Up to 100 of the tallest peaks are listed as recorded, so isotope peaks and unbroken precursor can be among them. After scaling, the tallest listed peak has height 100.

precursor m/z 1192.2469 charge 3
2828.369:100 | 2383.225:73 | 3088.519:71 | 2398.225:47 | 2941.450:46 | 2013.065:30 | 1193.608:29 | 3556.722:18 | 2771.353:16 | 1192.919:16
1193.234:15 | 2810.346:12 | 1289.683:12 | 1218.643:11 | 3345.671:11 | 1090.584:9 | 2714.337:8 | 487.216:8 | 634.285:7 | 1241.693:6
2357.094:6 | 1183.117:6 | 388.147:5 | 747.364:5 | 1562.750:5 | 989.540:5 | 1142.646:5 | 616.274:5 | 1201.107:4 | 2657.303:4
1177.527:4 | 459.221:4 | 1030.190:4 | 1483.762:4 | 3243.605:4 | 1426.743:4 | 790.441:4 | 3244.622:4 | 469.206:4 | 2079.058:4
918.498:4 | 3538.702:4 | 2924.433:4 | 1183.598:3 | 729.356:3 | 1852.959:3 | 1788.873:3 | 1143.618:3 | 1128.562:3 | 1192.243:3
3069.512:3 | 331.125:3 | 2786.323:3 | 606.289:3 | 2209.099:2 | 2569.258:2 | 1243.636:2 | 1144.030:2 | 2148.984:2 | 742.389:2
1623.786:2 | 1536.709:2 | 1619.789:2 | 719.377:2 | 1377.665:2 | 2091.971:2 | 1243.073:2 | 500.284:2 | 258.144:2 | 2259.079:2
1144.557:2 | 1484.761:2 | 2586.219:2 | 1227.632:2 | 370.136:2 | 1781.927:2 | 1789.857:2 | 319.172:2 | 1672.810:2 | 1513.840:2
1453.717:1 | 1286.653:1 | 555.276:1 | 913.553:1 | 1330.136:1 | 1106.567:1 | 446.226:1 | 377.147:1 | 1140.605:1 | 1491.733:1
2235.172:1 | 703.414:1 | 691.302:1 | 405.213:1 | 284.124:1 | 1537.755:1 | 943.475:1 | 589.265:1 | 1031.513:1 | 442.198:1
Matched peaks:
* 258.14 = internal-TGV
* 319.17 = y3
* 331.13 = b4
* 370.14 = b5-H2O
* 388.15 = b5
* 405.21 = internal-TGVF
* 459.22 = a6
* 469.21 = b6-H2O
* 487.22 = b6
* 606.29 = a7
* 616.27 = b7-H2O
* 634.29 = b7
* 703.41 = y7
* 719.38 = a8
* 729.36 = b8-H2O
* 742.39 = y15^2+
* 747.36 = b8
* 790.44 = y8
* 918.50 = y9
* 989.54 = y10
* 1031.51 = y21-NH3^2+
* 1090.58 = y11
* 1177.53 = b14
* 1192.24 = p^3+
* 1218.64 = y12
* 1243.07 = b26^2+
* 1289.68 = y13
* 1377.67 = y28-NH3^2+
* 1426.74 = y14
* 1483.76 = y15
* 1484.76 = y15 isotope
* 1619.79 = b34-H2O^2+
* 1781.93 = y18
* 1852.96 = y19
* 2079.06 = y21
* 2091.97 = b22
* 2148.98 = b23
* 2235.17 = y22
* 2357.09 = b25
* 2398.23 = y23
* 2586.22 = b27
* 2657.30 = y26
* 2714.34 = y27
* 2771.35 = y28
* 2810.35 = y29-H2O
* 2828.37 = y29
* 2924.43 = y30-NH3
* 2941.45 = y30
* 3088.52 = y31
* 3345.67 = y34
Possible sequences:
1) GGDTGVFIGGGSGDYRPEAGQLGHAQTAQSASLLSGR | 99%
Chemical formula: C150H236N48O54 | Calculated mass: 3573.7196 Da | Precursor error: -0.2 ppm | Explained intensity: 62% | Cleavages seen: 24 of 36 | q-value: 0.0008 | Observed mass: 3573.719 Da | Order not fixed by the main ion series: G1-D3, S12-D14, P17-E18, G20-L22, A31-L34, S35-R37

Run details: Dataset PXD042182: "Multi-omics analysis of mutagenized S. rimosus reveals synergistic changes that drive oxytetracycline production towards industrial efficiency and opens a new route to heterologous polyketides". The sample comes from Streptomyces rimosus subsp. rimosus. Sample details: material: cells. Digested with trypsin. Which instrument? Q Exactive HF. Charge deconvolution was applied to those fragments whose charge was readable.